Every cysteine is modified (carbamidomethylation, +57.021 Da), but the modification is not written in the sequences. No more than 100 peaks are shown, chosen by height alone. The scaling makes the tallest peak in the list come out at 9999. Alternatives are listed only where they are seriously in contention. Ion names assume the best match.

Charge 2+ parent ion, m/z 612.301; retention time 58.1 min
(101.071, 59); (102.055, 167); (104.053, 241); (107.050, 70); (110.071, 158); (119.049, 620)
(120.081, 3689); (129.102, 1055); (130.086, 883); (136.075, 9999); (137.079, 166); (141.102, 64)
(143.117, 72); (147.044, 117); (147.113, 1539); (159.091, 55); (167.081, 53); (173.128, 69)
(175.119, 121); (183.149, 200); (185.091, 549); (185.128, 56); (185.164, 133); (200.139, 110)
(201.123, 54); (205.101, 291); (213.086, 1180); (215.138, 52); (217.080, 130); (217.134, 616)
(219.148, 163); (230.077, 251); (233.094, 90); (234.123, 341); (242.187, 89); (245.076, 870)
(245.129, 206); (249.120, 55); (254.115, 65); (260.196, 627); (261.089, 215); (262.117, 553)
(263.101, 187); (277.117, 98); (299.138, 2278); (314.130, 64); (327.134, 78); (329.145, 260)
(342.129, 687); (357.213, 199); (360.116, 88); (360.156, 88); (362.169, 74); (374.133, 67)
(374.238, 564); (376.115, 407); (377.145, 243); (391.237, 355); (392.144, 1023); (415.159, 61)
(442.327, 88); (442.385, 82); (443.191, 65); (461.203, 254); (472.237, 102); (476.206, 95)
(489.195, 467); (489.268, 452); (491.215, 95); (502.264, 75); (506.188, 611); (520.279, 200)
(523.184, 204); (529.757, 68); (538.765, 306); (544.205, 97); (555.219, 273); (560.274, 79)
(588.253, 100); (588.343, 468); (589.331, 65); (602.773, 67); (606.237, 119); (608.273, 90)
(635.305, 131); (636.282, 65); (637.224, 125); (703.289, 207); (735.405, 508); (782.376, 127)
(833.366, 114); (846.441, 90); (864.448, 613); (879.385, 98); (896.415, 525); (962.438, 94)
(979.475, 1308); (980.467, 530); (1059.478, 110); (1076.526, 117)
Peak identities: y1 = 147.11, y2 = 260.20, y3 = 374.24, y4 = 489.27, y5 = 588.34, y6 = 735.41, y7 = 864.45, y8 = 979.48, y9 = 1076.53, y9 2+ = 538.77, b2 = 245.13, b3 = 360.16, b4 = 489.20, y1-H2O = 129.10, y1-NH3 = 130.09, y2-H2O = 242.19, y3-NH3 = 357.21, y4-NH3 = 472.24, y7-H2O = 846.44, y8-NH3 = 962.44, y9-H2O 2+ = 529.76, b9-H2O = 1059.48, a2 = 217.13, a4 = 461.20, internal-VDN = 329.15, internal-PDE = 342.13, internal-FVD = 362.17, internal-DEF-H2O = 374.13, internal-DEF = 392.14, internal-DEFV = 491.22, internal-PDEFVD = 703.29, immonium E = 102.06, immonium F = 120.08
Sequence: FPDEFVDNLK
Reliability: 0.99
Mods: none
Elemental formula: C57H82N12O18
Calculated mass: 1222.5870 Da
Intensity explained: 41%
Bonds covered: 9 of 9
Precursor neutral mass: 1222.587 Da
Stretches of unproven order: none
Probably co-isolated: YYNFDEMIK/2 at m/z 611.78, with b2 = 327.13, y3 = 391.24, y4 = 520.28, y5 = 635.31, y6 = 782.38, y7 = 896.42

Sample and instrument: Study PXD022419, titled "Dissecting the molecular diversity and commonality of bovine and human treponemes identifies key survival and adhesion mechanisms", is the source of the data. Conditions of this sample: material: cell pellet. Digestion enzyme: trypsin. MS used: Q Exactive.